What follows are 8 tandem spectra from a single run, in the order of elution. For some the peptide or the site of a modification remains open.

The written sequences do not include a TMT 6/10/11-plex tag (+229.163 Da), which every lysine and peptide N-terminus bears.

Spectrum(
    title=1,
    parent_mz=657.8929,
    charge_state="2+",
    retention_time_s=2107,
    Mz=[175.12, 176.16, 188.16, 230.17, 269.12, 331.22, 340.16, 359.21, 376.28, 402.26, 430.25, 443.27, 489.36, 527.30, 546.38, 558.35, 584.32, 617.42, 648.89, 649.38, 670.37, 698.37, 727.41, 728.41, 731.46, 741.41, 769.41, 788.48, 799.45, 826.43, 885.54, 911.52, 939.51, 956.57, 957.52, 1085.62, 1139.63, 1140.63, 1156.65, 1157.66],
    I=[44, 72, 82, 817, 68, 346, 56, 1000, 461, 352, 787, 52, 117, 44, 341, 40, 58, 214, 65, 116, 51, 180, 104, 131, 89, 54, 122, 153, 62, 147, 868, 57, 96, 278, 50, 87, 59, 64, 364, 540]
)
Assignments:
b1+ 359.21
y7+ 885.54
cleaved tag 230.17
b2+ 430.25
y1+ 376.28
a2+ 402.26
a1+ 331.22
y3+ 546.38
y8+ 956.57
y4+ 617.42
b5+ 698.37
y6+ 788.48
b7+ 826.43
b6+ 769.41
y2+ 489.36
parent-NH3++ 649.38
b8+ 939.51
y5+ 731.46
internal-PGN 269.12
parent-H2O++ 648.89
b4+ 584.32
a8+ 911.52
internal-APGN 340.16
a6+ 741.41
y7++ 443.27
a5+ 670.37
b3+ 527.30
Possible sequences:
1. EAPGNAGLK, probability 0.99
Formula: C52[13C]8H101N13[15N]2O17
Calculated monoisotopic mass: 1313.7709 Da
Mass error: +0.3 ppm

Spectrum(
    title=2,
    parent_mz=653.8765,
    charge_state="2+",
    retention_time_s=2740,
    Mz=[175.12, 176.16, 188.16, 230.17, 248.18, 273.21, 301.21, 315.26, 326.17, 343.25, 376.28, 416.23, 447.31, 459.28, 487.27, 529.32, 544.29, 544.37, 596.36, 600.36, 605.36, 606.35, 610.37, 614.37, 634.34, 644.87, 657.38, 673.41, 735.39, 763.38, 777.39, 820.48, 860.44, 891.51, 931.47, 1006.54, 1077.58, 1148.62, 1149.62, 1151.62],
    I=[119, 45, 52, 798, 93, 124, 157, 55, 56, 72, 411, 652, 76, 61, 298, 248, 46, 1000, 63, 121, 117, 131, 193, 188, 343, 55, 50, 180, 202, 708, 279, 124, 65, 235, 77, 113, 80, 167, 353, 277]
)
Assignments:
y3+ 544.37
cleaved tag 230.17
b5+ 763.38
b2+ 416.23
y1+ 376.28
b4+ 634.34
b3+ 487.27
y6+ 891.51
a5+ 735.39
y4+ 673.41
b1+ 301.21
a4+ 606.35
y5+ 820.48
a1+ 273.21
y7+ 1006.54
b7+ 931.47
y2+ 447.31
b6+ 860.44
a3+ 459.28
parent-H2O++ 644.87
Possible sequences:
1. ADAFEPAK, probability 0.99
Formula: C54[13C]8H97N11[15N]2O17
Calculated monoisotopic mass: 1305.7334 Da
Mass error: +3.8 ppm

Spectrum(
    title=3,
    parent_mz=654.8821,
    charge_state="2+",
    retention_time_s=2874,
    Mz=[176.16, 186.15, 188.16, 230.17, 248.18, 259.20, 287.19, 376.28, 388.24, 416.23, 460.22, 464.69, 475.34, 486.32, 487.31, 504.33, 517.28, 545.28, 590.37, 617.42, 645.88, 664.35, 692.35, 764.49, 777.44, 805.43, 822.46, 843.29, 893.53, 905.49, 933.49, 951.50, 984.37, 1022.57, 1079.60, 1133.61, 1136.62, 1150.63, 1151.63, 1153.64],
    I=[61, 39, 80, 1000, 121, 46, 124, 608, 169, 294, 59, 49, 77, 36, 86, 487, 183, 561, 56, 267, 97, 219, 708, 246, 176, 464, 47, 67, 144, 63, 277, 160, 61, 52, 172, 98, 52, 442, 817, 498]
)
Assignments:
cleaved tag 230.17
b4+ 692.35
y1+ 376.28
b3+ 545.28
y2+ 504.33
b5+ 805.43
b2+ 416.23
b6+ 933.49
y3+ 617.42
y4+ 764.49
a4+ 664.35
a3+ 517.28
a5+ 777.44
a2+ 388.24
y5+ 893.53
b1+ 287.19
parent-H2O++ 645.88
y2-NH3+ 487.31
a6+ 905.49
y6+ 1022.57
a1+ 259.20
y2-H2O+ 486.32
Possible sequences:
1. GEEFLQK, probability 0.60
2. EGEFLQK, probability 0.15
Two adjacent residues could be the other way round.

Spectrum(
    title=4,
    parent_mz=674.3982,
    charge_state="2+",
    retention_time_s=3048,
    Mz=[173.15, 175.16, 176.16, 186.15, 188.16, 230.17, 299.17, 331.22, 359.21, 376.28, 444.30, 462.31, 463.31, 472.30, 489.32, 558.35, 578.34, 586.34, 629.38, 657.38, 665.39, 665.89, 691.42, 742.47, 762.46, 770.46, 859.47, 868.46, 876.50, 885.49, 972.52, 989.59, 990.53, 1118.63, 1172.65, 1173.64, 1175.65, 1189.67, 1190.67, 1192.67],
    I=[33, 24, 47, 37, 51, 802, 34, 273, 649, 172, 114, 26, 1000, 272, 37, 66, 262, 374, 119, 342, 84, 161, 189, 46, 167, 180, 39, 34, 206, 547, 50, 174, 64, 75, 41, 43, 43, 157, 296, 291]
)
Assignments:
y2+ 463.31
cleaved tag 230.17
b1+ 359.21
b6+ 885.49
b3+ 586.34
b4+ 657.38
a1+ 331.22
b2+ 472.30
y3+ 578.34
y6+ 876.50
y4+ 691.42
b5+ 770.46
y7+ 989.59
y1+ 376.28
y5+ 762.46
parent-NH3++ 665.89
a4+ 629.38
a2+ 444.30
parent-H2O++ 665.39
a3+ 558.35
b7+ 972.52
a5+ 742.47
y6-NH3+ 859.47
b6-NH3+ 868.46
internal-LNA 299.17
Possible sequences:
1. ELNALDSK, probability 0.99
Formula: C53[13C]8H104N12[15N]2O19
Calculated monoisotopic mass: 1346.7811 Da
Mass error: +0.5 ppm

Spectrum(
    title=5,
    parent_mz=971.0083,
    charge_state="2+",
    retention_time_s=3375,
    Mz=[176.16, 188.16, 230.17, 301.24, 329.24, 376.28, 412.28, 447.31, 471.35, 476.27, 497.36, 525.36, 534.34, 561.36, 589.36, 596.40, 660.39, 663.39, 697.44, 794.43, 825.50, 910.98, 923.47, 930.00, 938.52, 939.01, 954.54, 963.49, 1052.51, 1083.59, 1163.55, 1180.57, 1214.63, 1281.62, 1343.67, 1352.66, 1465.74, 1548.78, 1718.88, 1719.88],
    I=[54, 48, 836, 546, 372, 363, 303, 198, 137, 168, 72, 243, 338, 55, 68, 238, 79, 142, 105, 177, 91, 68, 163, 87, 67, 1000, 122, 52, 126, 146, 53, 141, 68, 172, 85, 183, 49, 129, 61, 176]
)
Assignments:
parent-CH4SO++ 939.01
cleaved tag 230.17
a1+ 301.24
b1+ 329.24
y1+ 376.28
y3+ 534.34
b2-CH4SO+ 412.28
b3-CH4SO+ 525.36
b4-CH4SO+ 596.40
y2+ 447.31
y10+ 1352.66
y5+ 794.43
y9+ 1281.62
b2+ 476.27
y6+ 923.47
b8-CH4SO+ 1083.59
y4+ 663.39
y8+ 1180.57
y12-CH4SO+ 1548.78
y7+ 1052.51
b7-CH4SO+ 954.54
b5-CH4SO+ 697.44
b6-CH4SO+ 825.50
b10-CH4SO+ 1343.67
b4+ 660.39
b3+ 589.36
b9-CH4SO+ 1214.63
a3+ 561.36
y8-NH3+ 1163.55
y11+ 1465.74
Possible sequences:
1. VM[Oxidation]IATQEEMESAK, probability 0.99
Formula: C76[13C]8H143N17[15N]2O28S2
Calculated monoisotopic mass: 1940.0000 Da
Mass error: +1.0 ppm

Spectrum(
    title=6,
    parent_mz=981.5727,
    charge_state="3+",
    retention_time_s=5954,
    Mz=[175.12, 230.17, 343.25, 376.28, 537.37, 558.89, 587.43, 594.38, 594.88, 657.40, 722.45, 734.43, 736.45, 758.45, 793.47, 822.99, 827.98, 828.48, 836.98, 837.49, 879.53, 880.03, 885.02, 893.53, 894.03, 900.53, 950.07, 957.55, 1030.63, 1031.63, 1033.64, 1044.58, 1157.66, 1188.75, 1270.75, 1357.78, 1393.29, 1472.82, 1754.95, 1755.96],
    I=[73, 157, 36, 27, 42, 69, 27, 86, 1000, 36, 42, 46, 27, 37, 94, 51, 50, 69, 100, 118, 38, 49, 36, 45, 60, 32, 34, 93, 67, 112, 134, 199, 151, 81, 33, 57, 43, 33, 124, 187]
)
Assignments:
b4++ 594.88
y12+ 1044.58
y18+ M+1 1755.96
cleaved tag 230.17
y13+ 1157.66
y18+ 1754.95
b8++ M+1 837.49
b8++ 836.98
b7++ 793.47
y11+ 957.55
b4+ 1188.75
y1+ 175.12
b8-H2O++ M+1 828.48
b9++ M+1 894.03
y15+ 1357.78
b8-H2O++ 827.98
b9++ 893.53
b3++ 537.37
y8+ 758.45
y7+ 657.40
b10++ 950.07
y14+ 1270.75
y10+ 900.53
b1+ 587.43
b6++ 736.45
Possible sequences:
1. KKEDPWNSIISGAATGGILAAR, probability 0.99
Formula: C123[13C]12H223N32[15N]3O37
Calculated monoisotopic mass: 2941.6958 Da
Mass error: +0.2 ppm

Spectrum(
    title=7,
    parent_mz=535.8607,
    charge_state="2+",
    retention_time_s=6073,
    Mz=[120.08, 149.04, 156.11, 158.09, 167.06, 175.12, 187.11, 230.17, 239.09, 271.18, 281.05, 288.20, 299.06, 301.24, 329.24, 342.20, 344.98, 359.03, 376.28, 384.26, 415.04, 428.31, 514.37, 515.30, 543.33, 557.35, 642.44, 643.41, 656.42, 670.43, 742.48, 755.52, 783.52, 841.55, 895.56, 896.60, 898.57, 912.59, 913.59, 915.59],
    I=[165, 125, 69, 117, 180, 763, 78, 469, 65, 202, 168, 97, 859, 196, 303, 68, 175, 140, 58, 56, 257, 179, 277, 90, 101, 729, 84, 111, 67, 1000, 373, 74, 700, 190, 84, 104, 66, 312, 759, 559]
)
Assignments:
b4+ 670.43
y1+ 175.12
b3+ 557.35
b5+ 783.52
cleaved tag 230.17
y6+ 742.48
b1+ 329.24
y4+ 514.37
y2-NH3+ 271.18
a1+ 301.24
b2+ 428.31
y1-NH3+ 158.09
y5+ 643.41
b6+ 896.60
y2+ 288.20
a4+ 642.44
a5+ 755.52
internal-VEL 342.20
y3-NH3+ 384.26
Possible sequences:
1. VVELLLR, probability 0.99
Formula: C47[13C]4H92N11[15N]O12
Calculated monoisotopic mass: 1069.7062 Da
Mass error: +0.6 ppm

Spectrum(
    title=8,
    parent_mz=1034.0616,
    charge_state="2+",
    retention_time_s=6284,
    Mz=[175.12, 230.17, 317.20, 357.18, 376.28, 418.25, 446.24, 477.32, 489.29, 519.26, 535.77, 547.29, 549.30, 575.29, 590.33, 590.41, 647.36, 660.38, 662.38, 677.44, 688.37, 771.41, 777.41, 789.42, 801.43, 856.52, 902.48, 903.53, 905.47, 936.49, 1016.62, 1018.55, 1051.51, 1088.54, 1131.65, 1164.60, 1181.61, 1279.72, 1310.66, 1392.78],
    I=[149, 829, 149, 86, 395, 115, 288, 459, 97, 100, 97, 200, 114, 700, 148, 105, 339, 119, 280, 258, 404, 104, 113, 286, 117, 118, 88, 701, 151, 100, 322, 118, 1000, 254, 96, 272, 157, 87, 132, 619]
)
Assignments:
b7+ 1051.51
cleaved tag 230.17
y6+ 903.53
b3+ 575.29
y2+ 477.32
b4+ 688.37
y1+ 376.28
y7+ 1016.62
b2+ 446.24
b5+ 789.42
b8+ 1164.60
y4+ 677.44
a3+ 547.29
b1+ 317.20
a4+ 660.38
a2+ 418.25
y3+ 590.41
b5-H2O+ 771.41
b6+ 936.49
y8+ 1131.65
Possible sequences:
1. SEELTFDLPESITK, probability 0.90
Formula: C87[13C]8H153N17[15N]2O31
Calculated monoisotopic mass: 2066.1189 Da
Mass error: -5.0 ppm

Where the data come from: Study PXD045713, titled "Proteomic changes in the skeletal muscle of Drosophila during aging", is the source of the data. The analysed material came from Drosophila melanogaster. Sample details: run type: fraction series; strain: w1118; material: thorax (skeletal muscle), male; mixed conditions: age 1 week and 8 weeks; fraction: 12. The digesting enzyme was trypsin. Instrument and fragmentation method: Orbitrap Fusion, HCD.